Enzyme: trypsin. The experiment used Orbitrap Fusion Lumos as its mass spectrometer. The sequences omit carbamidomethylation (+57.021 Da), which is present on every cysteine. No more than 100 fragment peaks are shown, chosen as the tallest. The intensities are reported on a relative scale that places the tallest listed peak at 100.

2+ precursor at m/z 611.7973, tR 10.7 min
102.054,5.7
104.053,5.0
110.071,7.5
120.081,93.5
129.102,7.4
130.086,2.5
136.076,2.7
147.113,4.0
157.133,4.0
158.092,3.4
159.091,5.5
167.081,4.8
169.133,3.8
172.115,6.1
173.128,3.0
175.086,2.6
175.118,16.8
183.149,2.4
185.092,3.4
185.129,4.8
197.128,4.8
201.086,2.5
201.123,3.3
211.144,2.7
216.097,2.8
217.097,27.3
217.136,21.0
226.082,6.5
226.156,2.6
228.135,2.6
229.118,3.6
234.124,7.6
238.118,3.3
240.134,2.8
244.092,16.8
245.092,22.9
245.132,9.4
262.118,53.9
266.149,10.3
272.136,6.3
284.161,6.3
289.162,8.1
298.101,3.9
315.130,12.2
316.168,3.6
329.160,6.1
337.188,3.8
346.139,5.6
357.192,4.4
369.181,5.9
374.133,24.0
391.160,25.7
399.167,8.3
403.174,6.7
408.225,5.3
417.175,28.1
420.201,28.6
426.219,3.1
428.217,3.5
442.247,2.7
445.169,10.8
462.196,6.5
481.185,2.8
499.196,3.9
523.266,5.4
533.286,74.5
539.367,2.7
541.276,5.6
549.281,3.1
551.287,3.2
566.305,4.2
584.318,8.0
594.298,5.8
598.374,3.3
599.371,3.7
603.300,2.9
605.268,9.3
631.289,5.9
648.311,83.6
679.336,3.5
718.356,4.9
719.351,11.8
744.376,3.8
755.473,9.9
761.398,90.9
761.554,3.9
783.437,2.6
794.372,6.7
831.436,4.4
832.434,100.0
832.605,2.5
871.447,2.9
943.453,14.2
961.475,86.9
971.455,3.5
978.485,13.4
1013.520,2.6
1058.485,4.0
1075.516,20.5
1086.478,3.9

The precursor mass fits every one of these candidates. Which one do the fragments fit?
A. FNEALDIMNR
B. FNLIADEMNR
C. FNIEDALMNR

A fits best.

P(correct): 99%
Fragment assignments: 102.054 [immonium E], 104.053 [immonium M], 120.081 [immonium F], 157.133 [internal AL-CO], 158.092 [y(1)-NH3], 175.118 [y(1)], 185.129 [internal AL], 201.086 [internal EA], 201.123 [internal LD-CO], 216.097 [internal NE-CO], 217.136 [internal IM-CO], 226.082 [internal NE-H2O], 229.118 [internal LD], 234.124 [a(2)], 244.092 [internal NE], 245.092 [b(2)-NH3], 245.132 [internal IM], 262.118 [b(2)], 272.136 [y(2)-NH3], 289.162 [y(2)], 315.130 [internal NEA], 374.133 [b(3)-NH3], 391.160 [b(3)], 403.174 [y(3)-NH3], 420.201 [y(3)], 445.169 [b(4)-NH3], 462.196 [b(4)], 533.286 [y(4)], 631.289 [y(5)-NH3], 648.311 [y(5)], 744.376 [y(6)-NH3], 761.398 [y(6)], 832.434 [y(7)], 961.475 [y(8)], 1058.485 [y(9)-NH3], 1075.516 [y(9)]